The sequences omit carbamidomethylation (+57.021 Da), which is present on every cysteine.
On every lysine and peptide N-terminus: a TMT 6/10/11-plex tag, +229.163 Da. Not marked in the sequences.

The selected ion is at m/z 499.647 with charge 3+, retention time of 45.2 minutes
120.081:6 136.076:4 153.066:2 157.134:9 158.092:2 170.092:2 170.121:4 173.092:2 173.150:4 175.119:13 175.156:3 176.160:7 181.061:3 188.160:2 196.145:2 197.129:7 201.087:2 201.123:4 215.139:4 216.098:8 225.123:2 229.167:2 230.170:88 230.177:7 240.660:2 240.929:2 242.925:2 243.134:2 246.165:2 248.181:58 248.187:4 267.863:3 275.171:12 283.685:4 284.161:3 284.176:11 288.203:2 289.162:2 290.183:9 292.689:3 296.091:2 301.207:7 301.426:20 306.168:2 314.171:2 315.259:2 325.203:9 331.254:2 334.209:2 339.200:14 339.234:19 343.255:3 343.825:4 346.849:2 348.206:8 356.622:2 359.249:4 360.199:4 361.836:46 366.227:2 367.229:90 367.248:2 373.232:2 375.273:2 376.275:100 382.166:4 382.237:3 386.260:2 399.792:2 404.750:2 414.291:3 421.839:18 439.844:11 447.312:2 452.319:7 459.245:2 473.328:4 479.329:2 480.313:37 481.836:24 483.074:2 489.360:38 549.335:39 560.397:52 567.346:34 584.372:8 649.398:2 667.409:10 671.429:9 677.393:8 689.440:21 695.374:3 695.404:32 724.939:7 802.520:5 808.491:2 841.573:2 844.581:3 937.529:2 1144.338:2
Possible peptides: {"HLSQLEAIK": "99%"}
Theoretical neutral mass: 1495.9128 Da
Matched intensity: 63%
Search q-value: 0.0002
From protein: Voltage-dependent calcium channel subunit alpha-2/delta-3 (Cacna2d3, Q9Z1L5)
Location: 666-674
Species: Mus musculus
Measured neutral mass: 1495.919 Da
Order not shown by the fragments: none
Labelled peaks:
173.09  internal-EA-28
201.09  internal-EA
201.12  internal-LS
215.14  internal-LE-28
216.10  internal-SQ
225.12  internal-LE-18
230.17  tag ion
240.66  b2^2
243.13  internal-LE
275.17  b3-18^2
284.18  b3^2
314.17  internal-LEA
339.20  b4-18^2
339.23  a1
348.21  b4^2
359.25  y1-17
367.23  b1
376.28  y1
404.75  b5^2
452.32  a2
480.31  b2
489.36  y2
549.34  b3-18
560.40  y3
567.35  b3
667.41  a4
671.43  y4-18
677.39  b4-18
689.44  y4
695.40  b4
802.52  y5
808.49  b5
937.53  b6

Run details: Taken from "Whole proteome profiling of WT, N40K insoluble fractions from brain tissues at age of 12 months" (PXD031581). The sample originates from Mus musculus. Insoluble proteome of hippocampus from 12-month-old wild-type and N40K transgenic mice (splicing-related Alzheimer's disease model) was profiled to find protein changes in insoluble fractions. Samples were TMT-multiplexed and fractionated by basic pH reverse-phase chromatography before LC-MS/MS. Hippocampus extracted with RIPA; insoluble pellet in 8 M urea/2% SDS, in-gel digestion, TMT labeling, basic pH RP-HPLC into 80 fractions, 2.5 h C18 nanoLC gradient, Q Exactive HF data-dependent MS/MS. Sample details: run type: fraction series; material: hippocampus; time: 12 months of age; extract: RIPA-insoluble fraction (8 M urea, 2% SDS); tmt mix: wild type and N40K transgenic; fraction: 33. The proteins were cleaved with trypsin. Data were collected with HCD fragmentation on Q Exactive HF.